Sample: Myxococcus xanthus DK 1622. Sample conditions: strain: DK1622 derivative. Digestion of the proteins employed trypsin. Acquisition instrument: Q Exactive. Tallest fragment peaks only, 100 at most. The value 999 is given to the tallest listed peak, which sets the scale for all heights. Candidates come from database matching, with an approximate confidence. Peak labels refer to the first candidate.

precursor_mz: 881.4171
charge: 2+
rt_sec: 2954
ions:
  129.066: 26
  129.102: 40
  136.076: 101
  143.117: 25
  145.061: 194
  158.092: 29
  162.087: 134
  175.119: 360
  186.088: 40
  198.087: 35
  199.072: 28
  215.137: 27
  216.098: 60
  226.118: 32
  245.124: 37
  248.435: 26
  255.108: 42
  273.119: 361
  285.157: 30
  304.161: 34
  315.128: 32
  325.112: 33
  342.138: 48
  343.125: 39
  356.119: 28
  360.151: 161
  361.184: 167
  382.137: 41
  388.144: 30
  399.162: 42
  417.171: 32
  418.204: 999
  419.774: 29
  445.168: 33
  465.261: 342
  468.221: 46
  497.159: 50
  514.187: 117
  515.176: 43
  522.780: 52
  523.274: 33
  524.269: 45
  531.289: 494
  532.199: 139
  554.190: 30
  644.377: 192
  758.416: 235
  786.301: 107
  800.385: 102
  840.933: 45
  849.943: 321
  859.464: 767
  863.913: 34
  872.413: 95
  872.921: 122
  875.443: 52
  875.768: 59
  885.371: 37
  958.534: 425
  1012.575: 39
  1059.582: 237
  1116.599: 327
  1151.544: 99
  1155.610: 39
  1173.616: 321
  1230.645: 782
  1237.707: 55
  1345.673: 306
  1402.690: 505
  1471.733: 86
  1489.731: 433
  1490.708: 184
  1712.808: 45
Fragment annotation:
y1	175.119
y2	304.161
y3	361.184
y4	418.204
y5	531.289
y6	644.377
y7	758.416
y8	859.464
y9	958.534
y10	1059.582
y11	1116.599
y12	1173.616
y13	1230.645
y14	1345.673
y15	1402.690
y16	1489.731
b2	145.061
b3	273.119
b4	360.151
b5	417.171
b6	532.199
y1-NH3	158.092
y12-H2O	1155.610
y17-H2O²⁺	800.385
b3-H2O	255.108
b4-H2O	342.138
b4-NH3	343.125
b5-H2O	399.162
b6-H2O	514.187
b6-NH3	515.176
b10-H2O	786.301
b11-H2O	885.371
a3	245.124
precursor-H2O²⁺	872.413
int(GQ)	186.088
int(QS-H2O)	198.087
int(QS)	216.098
int(QSGD)	388.144
precursor-H2O²⁺ iso1	872.921
ID: SGQSGDGGGTVTNLLGGER
Confidence: good
Formula: C69H116N24O30; Share of listed intensity explained: 79%; Backbone bonds with an ion: 17 of 18; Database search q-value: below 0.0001; From protein: Uncharacterized protein (MXAN_0584, Q1DES1); Location: 56-74; Organism: Myxococcus xanthus; Measured neutral mass: 1760.820 Da; Order not fixed by the main ion series: S1-G2